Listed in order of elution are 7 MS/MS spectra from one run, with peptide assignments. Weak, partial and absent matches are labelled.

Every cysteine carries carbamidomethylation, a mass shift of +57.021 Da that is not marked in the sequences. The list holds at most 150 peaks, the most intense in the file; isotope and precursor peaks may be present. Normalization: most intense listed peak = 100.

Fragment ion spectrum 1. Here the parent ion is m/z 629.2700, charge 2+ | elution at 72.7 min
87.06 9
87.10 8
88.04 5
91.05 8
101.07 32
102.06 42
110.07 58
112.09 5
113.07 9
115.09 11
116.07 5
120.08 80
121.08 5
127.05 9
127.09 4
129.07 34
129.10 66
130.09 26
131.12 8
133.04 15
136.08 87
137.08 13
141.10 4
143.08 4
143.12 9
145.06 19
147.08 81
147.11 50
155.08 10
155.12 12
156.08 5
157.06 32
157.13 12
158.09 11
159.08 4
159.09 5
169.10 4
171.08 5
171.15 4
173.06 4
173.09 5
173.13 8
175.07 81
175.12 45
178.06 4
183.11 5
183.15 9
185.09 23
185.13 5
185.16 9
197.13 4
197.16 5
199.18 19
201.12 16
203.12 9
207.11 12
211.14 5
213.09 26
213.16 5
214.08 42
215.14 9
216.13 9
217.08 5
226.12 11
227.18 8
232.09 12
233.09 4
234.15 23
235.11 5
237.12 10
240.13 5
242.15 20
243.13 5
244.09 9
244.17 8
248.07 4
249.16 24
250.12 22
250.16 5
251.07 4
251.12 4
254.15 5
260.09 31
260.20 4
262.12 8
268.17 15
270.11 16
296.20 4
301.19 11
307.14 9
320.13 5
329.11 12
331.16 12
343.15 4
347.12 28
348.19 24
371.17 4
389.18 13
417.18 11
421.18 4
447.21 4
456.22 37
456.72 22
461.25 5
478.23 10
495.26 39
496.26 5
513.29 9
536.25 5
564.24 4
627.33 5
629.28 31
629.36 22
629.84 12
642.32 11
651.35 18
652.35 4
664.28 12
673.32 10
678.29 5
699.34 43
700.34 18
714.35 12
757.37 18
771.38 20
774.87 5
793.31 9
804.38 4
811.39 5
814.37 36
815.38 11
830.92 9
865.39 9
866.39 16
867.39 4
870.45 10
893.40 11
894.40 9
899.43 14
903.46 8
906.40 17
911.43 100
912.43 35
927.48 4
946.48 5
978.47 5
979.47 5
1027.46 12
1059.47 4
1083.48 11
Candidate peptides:
- SSGDPDGFFNSK | 0.99
Monoisotopic mass: 1256.5309 Da | Protein: Ephrin-B1 (EFNB1, P98172) | Organism: Homo sapiens
Explained peaks: 87.06 (imm. N), 88.04 (imm. D), 120.08 (imm. F), 121.08 (imm. F M+1), 127.05 (int SG-H2O), 129.10 (y1-H2O), 130.09 (y1-NH3), 145.06 (int SG), 147.08 (a2), 147.11 (y1), 157.06 (b2-H2O), 173.06 (int GD), 175.07 (b2), 185.09 (int DP-CO), 213.09 (int DP), 214.08 (b3-H2O), 216.13 (y2-H2O), 232.09 (b3), 233.09 (b3 M+1), 234.15 (y2), 260.09 (int SGD), 262.12 (int FN), 270.11 (int GDP), 329.11 (b4-H2O), 331.16 (y3-NH3), 347.12 (b4), 348.19 (y3), 417.18 (int PDGF), 447.21 (y8-H2O²⁺), 456.22 (y8²⁺), 456.72 (y8²⁺ M+1), 478.23 (y4-NH3), 495.26 (y4), 496.26 (y4 M+1), 564.24 (int PDGFF), 642.32 (y5), 678.29 (int PDGFFN), 699.34 (y6), 700.34 (y6 M+1), 814.37 (y7), 815.38 (y7 M+1), 911.43 (y8), 912.43 (y8 M+1), 1083.48 (y10)

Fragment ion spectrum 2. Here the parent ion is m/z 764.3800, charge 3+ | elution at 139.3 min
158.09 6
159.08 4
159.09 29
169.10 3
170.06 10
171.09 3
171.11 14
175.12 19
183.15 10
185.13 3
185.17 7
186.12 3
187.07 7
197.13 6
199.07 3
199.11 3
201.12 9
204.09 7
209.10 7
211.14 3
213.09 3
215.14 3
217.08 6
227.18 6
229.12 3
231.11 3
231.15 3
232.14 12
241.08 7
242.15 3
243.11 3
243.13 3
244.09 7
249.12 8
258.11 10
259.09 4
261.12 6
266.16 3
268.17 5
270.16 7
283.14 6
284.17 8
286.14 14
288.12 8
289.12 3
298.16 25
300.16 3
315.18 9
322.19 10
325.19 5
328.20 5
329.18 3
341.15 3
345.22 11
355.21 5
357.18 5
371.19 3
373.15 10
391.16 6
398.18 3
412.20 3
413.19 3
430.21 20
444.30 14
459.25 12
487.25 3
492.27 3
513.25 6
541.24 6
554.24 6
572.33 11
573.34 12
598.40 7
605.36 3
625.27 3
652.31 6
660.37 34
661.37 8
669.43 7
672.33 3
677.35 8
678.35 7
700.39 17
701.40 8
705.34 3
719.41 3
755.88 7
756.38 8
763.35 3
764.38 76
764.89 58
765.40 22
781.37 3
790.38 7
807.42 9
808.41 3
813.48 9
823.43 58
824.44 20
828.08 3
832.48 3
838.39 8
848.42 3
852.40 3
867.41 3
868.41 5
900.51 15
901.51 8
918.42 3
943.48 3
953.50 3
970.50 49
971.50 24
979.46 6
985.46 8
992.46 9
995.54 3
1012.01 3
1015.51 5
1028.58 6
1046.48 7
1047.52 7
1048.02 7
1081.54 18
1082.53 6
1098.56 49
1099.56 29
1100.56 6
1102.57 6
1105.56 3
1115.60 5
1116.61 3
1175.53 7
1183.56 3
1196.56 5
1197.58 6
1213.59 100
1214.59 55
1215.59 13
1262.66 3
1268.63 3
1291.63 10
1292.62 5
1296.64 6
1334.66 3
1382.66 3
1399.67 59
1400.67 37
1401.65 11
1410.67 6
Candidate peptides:
- Q(+0.98)IFDMKKWDQFYSEVLGR | 0.90
- QIFDMKKWDQFYSEVLGR selected as M+1 | 0.05
A deamidated peptide is hard to tell from a heavier isotope of the unmodified one.
Monoisotopic mass: 2290.1092 Da | Protein: UDP-glucuronosyltransferase 2B4 (UGT2B4, P06133) | Organism: Homo sapiens
Explained peaks (first sequence): 158.09 (y1-NH3), 159.09 (imm. W), 171.11 (int LG), 175.12 (y1), 199.07 (int SE-H2O), 201.12 (int EV-CO), 215.14 (a2), 217.08 (int SE), 229.12 (int EV), 232.14 (y2), 243.13 (b2), 244.09 (int DQ), 315.18 (int KW), 328.20 (y3-NH3), 345.22 (y3), 391.16 (int DQF), 430.21 (int KWD), 444.30 (y4), 573.34 (y5), 652.31 (b10-H2O²⁺), 660.37 (y6), 661.37 (y6 M+1), 755.88 (y12-NH3²⁺), 756.38 (y12-NH3²⁺ M+1), 764.38 (prec³⁺), 823.43 (y7), 824.44 (y7 M+1), 970.50 (y8), 971.50 (y8 M+1), 1081.54 (y17²⁺), 1098.56 (y9), 1099.56 (y9 M+1), 1100.56 (y9 M+2), 1196.56 (y10-NH3), 1213.59 (y10), 1214.59 (y10 M+1), 1215.59 (y10 M+2), 1399.67 (y11), 1400.67 (y11 M+1)

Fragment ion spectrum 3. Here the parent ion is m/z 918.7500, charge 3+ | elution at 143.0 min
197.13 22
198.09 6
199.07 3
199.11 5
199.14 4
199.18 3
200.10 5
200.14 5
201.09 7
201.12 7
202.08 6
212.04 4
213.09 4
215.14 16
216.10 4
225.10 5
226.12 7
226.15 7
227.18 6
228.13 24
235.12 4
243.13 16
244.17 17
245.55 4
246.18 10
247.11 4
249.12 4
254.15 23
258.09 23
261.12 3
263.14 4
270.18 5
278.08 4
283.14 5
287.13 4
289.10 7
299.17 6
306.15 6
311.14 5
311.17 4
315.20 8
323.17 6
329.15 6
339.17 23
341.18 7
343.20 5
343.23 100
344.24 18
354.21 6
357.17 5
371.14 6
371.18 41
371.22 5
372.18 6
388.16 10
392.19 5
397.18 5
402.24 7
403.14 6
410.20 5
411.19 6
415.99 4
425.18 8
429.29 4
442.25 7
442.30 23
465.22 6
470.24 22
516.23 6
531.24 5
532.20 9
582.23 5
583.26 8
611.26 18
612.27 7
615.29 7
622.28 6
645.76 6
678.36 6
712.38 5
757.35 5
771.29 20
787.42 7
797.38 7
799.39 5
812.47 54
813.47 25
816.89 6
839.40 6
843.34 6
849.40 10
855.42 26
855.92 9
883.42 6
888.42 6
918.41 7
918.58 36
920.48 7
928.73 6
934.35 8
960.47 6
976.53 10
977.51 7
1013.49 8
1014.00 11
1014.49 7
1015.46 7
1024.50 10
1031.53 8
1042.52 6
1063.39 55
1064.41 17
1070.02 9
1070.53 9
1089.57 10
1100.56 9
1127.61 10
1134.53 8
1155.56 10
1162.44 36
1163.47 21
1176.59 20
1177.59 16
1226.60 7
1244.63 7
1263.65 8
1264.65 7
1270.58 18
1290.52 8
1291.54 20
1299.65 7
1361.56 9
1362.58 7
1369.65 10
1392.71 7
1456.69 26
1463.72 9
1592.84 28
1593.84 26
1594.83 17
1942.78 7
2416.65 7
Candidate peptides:
- AESHWCYEVQAESSNYPCLVPVK selected as M+1 | 0.90
Monoisotopic mass: 2752.2261 Da | Protein: Carbonic anhydrase 4 (CA4, P22748) | Organism: Homo sapiens
Explained peaks: 201.09 (b2), 246.18 (y2), 299.17 (int VQA), 329.15 (int QAE), 343.23 (y3), 344.24 (y3 M+1), 371.18 (int PCL), 372.18 (int PCL M+1), 397.18 (a4), 425.18 (b4), 442.30 (y4), 470.24 (int PCLV), 532.20 (b8²⁺), 583.26 (a5), 611.26 (b5), 645.76 (b10²⁺), 771.29 (b6), 812.47 (y7), 813.47 (y7 M+1), 918.41 (prec³⁺), 934.35 (b7), 1063.39 (b8), 1064.41 (b8 M+1), 1089.57 (y9), 1176.59 (y10), 1177.59 (y10 M+1), 1263.65 (y11), 1264.65 (y11 M+1), 1290.52 (b10), 1361.56 (b11), 1463.72 (y13)

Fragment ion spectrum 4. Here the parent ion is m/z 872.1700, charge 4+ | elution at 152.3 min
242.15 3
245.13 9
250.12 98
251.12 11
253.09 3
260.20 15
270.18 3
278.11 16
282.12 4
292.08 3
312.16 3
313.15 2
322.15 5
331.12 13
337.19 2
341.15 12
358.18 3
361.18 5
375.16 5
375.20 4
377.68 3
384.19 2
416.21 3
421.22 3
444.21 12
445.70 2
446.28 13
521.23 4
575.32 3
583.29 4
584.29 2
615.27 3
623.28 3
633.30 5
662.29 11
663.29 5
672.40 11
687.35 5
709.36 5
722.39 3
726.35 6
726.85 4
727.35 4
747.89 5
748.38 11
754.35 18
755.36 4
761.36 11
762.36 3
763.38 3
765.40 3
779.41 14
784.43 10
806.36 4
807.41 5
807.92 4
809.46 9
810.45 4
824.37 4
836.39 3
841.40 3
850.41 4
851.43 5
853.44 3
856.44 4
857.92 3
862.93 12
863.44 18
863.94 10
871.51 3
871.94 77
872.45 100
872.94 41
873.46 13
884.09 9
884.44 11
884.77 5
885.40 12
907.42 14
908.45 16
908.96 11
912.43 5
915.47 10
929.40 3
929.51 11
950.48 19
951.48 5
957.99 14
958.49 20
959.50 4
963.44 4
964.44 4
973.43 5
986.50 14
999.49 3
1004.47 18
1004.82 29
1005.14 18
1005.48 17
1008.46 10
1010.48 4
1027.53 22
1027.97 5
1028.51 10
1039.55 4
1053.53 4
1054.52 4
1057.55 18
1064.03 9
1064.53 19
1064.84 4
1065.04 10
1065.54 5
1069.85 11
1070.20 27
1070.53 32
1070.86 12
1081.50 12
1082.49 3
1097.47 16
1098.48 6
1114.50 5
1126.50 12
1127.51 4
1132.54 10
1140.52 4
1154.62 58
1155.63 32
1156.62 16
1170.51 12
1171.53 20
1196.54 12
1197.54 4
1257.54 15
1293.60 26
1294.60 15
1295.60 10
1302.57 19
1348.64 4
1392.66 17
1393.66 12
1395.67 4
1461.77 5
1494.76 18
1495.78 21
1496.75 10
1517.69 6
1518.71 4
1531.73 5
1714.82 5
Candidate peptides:
- NYPVPVRDDGNMPDVPSHPQDPQGPSLEWLK selected as M+1 | 0.45
- NYPVPVRDDGN(+0.98)MPDVPSHPQDPQGPSLEWLK | 0.35
- N(+0.98)YPVPVRDDGNMPDVPSHPQDPQGPSLEWLK | 0.05
Protein: NADH dehydrogenase [ubiquinone] 1 alpha subcomplex subunit 3 (NDUFA3, O95167) | Organism: Homo sapiens
Explained peaks (first sequence): 250.12 (a2), 251.12 (a2 M+1), 260.20 (y2), 278.11 (b2), 312.16 (int PDV), 322.15 (int PSH), 341.15 (int PQD), 375.16 (b3), 421.22 (int VPSH), 446.28 (y3), 575.32 (y4), 583.29 (int PVRDD), 584.29 (int PVRDD M+1), 623.28 (int PQDPQG), 633.30 (int PDVPSH), 662.29 (int PSHPQD), 663.29 (int PSHPQD M+1), 747.89 (y13²⁺), 748.38 (y13²⁺ M+1), 807.41 (y14-H2O²⁺), 807.92 (y14-H2O²⁺ M+1), 851.43 (y15-NH3²⁺), 908.45 (y16²⁺), 908.96 (y16²⁺ M+1), 929.51 (y8), 957.99 (y17²⁺), 958.49 (y17²⁺ M+1), 1004.47 (y27³⁺), 1039.55 (y9-H2O), 1057.55 (y9), 1064.03 (y19²⁺), 1064.53 (y19²⁺ M+1), 1069.85 (y29³⁺), 1154.62 (y10), 1155.63 (y10 M+1), 1494.76 (y13), 1495.78 (y13 M+1)

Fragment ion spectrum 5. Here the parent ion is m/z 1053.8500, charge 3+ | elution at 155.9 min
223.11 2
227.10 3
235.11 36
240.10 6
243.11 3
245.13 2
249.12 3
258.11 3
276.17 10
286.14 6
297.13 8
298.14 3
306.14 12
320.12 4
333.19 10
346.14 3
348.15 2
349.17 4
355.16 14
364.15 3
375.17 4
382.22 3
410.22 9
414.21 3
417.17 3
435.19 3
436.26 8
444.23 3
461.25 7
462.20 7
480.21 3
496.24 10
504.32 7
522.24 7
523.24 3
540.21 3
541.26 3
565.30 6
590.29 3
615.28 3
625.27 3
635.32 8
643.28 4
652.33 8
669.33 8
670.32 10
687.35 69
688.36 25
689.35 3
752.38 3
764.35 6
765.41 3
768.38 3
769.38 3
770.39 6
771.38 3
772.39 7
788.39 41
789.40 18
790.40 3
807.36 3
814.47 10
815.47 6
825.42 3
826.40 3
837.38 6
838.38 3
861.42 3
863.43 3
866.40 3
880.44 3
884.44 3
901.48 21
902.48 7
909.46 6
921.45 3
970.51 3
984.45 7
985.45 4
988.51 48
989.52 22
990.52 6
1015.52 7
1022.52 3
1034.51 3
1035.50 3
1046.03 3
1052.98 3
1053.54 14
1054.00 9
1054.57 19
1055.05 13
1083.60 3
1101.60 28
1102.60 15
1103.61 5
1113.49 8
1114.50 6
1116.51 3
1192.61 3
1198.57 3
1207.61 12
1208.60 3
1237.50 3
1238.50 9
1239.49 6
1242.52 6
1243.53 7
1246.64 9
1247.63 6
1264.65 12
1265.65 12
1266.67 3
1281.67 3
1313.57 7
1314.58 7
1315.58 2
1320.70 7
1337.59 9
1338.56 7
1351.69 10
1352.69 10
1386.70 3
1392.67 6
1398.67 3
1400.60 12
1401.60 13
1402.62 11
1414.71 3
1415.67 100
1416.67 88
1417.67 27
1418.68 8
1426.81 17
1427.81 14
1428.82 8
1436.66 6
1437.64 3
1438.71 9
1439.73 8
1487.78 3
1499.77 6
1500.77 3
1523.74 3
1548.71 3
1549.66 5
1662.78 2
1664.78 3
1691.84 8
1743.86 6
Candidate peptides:
- VETTTPSKQSNN(+0.98)KYAASSYLSLTPEQWK | 0.35
- VETTTPSKQSN(+0.98)NKYAASSYLSLTPEQWK | 0.25
- VETTTPSKQ(+0.98)SNNKYAASSYLSLTPEQWK | 0.20
- VETTTPSKQSNNKYAASSYLSLTPEQWK selected as M+1 | 0.05
Explained peaks (first sequence): 286.14 (int TPS), 306.14 (int YAA), 333.19 (y2), 355.16 (int PEQ), 414.21 (b8-NH3²⁺), 444.23 (y3-NH3), 461.25 (y3), 590.29 (y4), 670.32 (y5-NH3), 687.35 (y5), 688.36 (y5 M+1), 770.39 (y6-H2O), 771.38 (y6-H2O M+1), 788.39 (y6), 789.40 (y6 M+1), 790.40 (y6 M+2), 861.42 (b16²⁺), 863.43 (y15-H2O²⁺), 884.44 (y7-NH3), 901.48 (y7), 902.48 (y7 M+1), 970.51 (y8-H2O), 988.51 (y8), 989.52 (y8 M+1), 990.52 (y8 M+2), 1101.60 (y9), 1102.60 (y9 M+1), 1103.61 (y9 M+2), 1246.64 (y10-H2O), 1264.65 (y10), 1265.65 (y10 M+1), 1351.69 (y11), 1352.69 (y11 M+1), 1438.71 (y12), 1743.86 (y15)

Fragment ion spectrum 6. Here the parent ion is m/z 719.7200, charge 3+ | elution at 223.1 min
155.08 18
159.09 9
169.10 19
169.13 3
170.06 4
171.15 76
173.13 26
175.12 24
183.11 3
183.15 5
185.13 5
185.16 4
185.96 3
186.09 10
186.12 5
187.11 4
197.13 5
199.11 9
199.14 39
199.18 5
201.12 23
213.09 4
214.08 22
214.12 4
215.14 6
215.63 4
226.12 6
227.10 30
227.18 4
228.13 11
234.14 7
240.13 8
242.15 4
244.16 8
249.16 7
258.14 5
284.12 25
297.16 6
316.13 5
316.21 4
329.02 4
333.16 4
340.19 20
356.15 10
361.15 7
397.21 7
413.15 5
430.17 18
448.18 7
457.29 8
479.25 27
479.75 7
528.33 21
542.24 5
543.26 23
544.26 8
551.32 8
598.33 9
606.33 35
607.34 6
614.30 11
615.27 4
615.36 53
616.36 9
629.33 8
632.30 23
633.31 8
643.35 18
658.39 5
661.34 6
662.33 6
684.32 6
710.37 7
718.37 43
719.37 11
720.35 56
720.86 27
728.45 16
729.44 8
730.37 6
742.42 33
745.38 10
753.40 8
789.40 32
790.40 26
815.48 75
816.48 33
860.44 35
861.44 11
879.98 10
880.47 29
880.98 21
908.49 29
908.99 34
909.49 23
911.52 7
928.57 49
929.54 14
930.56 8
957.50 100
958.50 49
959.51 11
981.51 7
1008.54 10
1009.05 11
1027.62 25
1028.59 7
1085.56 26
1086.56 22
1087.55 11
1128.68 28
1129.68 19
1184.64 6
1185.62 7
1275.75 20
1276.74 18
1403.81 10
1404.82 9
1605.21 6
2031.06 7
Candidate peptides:
- (+42.01)-VSLGPEEQFTVLSLSAGRPK | 0.99
Monoisotopic mass: 2156.1477 Da | Protein: Major vault protein (MVP, Q14764) | Organism: Homo sapiens
Explained peaks: 201.12 (a2), 240.13 (int SLG-H2O), 244.16 (y2), 258.14 (int SLG), 284.12 (int GPE), 356.15 (int PEE), 397.21 (int LGPE), 457.29 (y4), 528.33 (y5), 598.33 (y6-NH3), 615.36 (y6), 616.36 (y6 M+1), 728.45 (y7), 815.48 (y8), 816.48 (y8 M+1), 879.98 (y16²⁺), 908.49 (y17²⁺), 908.99 (y17²⁺ M+1), 909.49 (y17²⁺ M+2), 928.57 (y9), 957.50 (b18²⁺), 1008.54 (y19²⁺), 1009.05 (y19²⁺ M+1), 1027.62 (y10), 1128.68 (y11), 1129.68 (y11 M+1), 1275.75 (y12), 1276.74 (y12 M+1), 1403.81 (y13), 1404.82 (y13 M+1)

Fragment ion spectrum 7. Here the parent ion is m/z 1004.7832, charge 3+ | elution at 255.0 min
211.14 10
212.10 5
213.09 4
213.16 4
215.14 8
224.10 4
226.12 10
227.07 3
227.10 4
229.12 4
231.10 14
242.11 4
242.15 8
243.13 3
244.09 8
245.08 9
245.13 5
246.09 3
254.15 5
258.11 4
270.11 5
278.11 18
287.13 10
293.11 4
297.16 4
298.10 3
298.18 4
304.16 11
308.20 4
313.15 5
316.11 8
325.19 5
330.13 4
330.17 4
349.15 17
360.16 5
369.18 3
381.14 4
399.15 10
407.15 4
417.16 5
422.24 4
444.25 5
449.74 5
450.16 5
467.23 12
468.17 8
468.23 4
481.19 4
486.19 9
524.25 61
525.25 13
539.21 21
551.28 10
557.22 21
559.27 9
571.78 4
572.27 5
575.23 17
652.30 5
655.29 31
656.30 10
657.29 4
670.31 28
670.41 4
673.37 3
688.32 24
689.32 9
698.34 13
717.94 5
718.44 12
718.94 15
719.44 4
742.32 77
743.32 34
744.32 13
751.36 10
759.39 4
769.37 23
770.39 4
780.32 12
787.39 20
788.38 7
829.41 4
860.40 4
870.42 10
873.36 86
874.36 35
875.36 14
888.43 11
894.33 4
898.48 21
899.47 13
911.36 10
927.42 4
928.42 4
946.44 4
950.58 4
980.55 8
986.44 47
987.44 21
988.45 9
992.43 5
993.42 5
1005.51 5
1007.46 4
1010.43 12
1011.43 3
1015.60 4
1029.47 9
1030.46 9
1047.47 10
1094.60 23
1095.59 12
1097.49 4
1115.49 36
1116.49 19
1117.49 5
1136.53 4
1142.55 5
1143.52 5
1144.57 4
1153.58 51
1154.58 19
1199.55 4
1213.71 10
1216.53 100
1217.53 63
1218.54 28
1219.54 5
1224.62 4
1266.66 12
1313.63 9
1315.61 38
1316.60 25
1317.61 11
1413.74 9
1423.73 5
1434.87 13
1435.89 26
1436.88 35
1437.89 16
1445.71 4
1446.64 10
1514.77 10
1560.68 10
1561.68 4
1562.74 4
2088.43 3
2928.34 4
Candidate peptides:
- EDATSALVTGQSYENMVTEIMSMGYER | 0.99
Monoisotopic mass: 3011.3198 Da | Protein: UV excision repair protein RAD23 homolog B (RAD23B, P54727) | Organism: Homo sapiens
Explained peaks: 213.09 (int TE-H2O), 213.16 (int LV), 215.14 (int EI-CO), 227.07 (b2-H2O), 231.10 (int TE), 243.13 (int EI), 244.09 (int EN), 245.08 (b2), 246.09 (int NM), 287.13 (y2-NH3), 293.11 (int YE), 298.10 (b3-H2O), 304.16 (y2), 316.11 (b3), 330.17 (int VTE), 399.15 (b4-H2O), 407.15 (int YEN), 417.16 (b4), 467.23 (y3), 468.23 (y3 M+1), 486.19 (b5-H2O), 524.25 (y4), 525.25 (y4 M+1), 557.22 (b6-H2O), 575.23 (b6), 655.29 (y5), 656.30 (y5 M+1), 657.29 (y5 M+2), 670.31 (b7-H2O), 688.32 (b7), 689.32 (b7 M+1), 742.32 (y6), 743.32 (y6 M+1), 744.32 (y6 M+2), 759.39 (a8), 769.37 (b8-H2O), 787.39 (b8), 788.38 (b8 M+1), 870.42 (b9-H2O), 873.36 (y7), 874.36 (y7 M+1), 875.36 (y7 M+2), 888.43 (b9), 986.44 (y8), 987.44 (y8 M+1), 1115.49 (y9), 1116.49 (y9 M+1), 1117.49 (y9 M+2), 1143.52 (b12-NH3), 1216.53 (y10), 1217.53 (y10 M+1), 1218.54 (y10 M+2), 1219.54 (y10 M+3), 1315.61 (y11), 1316.60 (y11 M+1), 1317.61 (y11 M+2), 1446.64 (y12), 1560.68 (y13), 1561.68 (y13 M+1)

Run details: The sample analysed here came from Homo sapiens. Sample conditions: material: colon mucosa biopsy (sigmoid); clinical group: ulcerative colitis (non-inflamed tissue); method: nanoLC C18, Q Exactive Plus, positive DDA, label-free. For these spectra the fragmentation method was HCD.